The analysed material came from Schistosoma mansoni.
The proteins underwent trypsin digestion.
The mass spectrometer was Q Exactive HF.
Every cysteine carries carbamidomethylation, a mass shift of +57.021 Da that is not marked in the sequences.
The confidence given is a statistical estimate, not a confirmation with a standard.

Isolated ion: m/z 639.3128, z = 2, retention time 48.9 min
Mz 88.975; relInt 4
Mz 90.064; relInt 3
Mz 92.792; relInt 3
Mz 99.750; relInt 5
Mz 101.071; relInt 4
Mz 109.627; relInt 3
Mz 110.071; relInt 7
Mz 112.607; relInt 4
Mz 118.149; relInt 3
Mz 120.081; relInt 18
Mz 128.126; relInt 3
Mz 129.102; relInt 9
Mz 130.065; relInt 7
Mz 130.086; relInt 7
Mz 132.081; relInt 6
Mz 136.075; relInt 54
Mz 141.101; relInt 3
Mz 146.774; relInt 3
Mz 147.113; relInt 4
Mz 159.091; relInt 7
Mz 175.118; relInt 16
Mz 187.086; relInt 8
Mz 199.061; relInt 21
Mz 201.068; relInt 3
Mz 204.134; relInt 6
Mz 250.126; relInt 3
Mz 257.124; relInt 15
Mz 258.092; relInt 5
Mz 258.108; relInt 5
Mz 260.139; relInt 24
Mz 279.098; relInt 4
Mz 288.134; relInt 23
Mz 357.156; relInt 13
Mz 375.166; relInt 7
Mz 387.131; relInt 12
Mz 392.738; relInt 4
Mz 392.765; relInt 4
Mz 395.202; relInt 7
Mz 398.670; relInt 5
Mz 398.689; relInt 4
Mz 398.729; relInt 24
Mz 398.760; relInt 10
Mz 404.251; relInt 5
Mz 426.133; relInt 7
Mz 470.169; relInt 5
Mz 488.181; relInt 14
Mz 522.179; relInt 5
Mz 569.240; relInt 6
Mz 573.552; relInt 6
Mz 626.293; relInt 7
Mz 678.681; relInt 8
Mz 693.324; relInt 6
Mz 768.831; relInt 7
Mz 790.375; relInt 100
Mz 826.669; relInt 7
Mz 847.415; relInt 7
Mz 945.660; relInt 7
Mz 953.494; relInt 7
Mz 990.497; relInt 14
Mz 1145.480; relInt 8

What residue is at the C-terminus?
Lysine (K).

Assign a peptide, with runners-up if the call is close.
TWSIPCETVGK, almost certain, 99%

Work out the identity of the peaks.
147.113 [y1+], 204.134 [y2+], 404.251 [y4+], 693.324 [y6+], 790.375 [y7+], 990.497 [y9+], 288.134 [b2+], 375.166 [b3+], 129.102 [y1-H2O+], 130.086 [y1-NH3+], 357.156 [b3-H2O+], 260.139 [a2+], 387.131 [PCE internal], 488.181 [PCET internal], 159.091 [Imm-W]

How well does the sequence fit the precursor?
Calculated m/z 639.3134 implies an error of -0.9 ppm.

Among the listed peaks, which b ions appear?
b2 and b3.